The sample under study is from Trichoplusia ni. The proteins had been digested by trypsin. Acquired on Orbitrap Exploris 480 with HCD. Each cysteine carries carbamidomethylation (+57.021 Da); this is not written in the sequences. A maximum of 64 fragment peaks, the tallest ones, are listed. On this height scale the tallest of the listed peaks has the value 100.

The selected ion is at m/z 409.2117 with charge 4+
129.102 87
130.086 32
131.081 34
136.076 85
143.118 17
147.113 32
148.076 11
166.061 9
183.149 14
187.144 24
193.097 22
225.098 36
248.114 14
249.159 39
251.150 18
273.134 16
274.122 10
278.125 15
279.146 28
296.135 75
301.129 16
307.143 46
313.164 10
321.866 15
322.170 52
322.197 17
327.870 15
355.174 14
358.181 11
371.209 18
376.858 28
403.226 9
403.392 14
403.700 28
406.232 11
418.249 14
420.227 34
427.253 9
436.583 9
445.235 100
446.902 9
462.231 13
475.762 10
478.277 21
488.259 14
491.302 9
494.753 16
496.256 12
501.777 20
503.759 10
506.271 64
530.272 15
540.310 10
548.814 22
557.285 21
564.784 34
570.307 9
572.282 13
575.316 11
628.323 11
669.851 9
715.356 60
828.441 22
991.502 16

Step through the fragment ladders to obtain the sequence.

The precursor m/z of 409.2117 at charge 4+ translates to a neutral mass of 1632.818 Da.

Take water plus a proton (19.018) as the start and read the y series from the C-terminus:
y1 147.113: +128.095 = K
y2 307.143: +160.030 = C(+57.02)
y3 420.227: +113.084 = L/I
y4 557.285: +137.058 = H
y5 628.323: +71.038 = A
y6 715.356: +87.033 = S
y7 828.441: +113.085 = L/I
y8 991.502: +163.061 = Y
Last y ion to whole peptide (MH+): 642.32 = a gap, left open

The b series is read from the N-terminus and starts from a proton (1.007):
b2 225.098: +224.091 = a mass that would fit H + S
b3 296.135: +71.037 = A
b5 506.271: +210.136 = a mass that would fit L/I + P

Across the two ladders, b 506.271 to the complement of y 991.502: 137.06 = H

From these steps alone: <gap 224.091>A<gap 210.136>HYLSAHLCK. Any L could be I.

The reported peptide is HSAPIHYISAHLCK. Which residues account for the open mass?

224.091: HS, 224.091 by calculation
210.136: PI, 210.137 by calculation
Total: 1632.819 Da calculated, 1632.818 Da from the precursor.

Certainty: confident, 99%
Peak labels: 147.11 is y1, 307.14 is y2, 420.23 is y3, 557.29 is y4, 279.15 is y4^2+, 628.32 is y5, 715.36 is y6, 358.18 is y6^2+, 828.44 is y7, 991.50 is y8, 496.26 is y8^2+, 564.78 is y9^2+, 376.86 is y9^3+, 669.85 is y11^2+, 446.90 is y11^3+, 225.10 is b2, 296.14 is b3, 506.27 is b5, 322.17 is b6^2+, 403.70 is b7^2+, 503.76 is b9^2+, 129.10 is y1-H2O, 130.09 is y1-NH3, 278.13 is b3-H2O, 488.26 is b5-H2O, 313.16 is b6-H2O^2+, 494.75 is b9-H2O^2+, 530.27 is b10-H2O^2+, 478.28 is a5, 251.15 is IH internal, 273.13 is HY-CO internal, 274.12 is LC internal, 301.13 is HY internal, 136.08 is immonium Y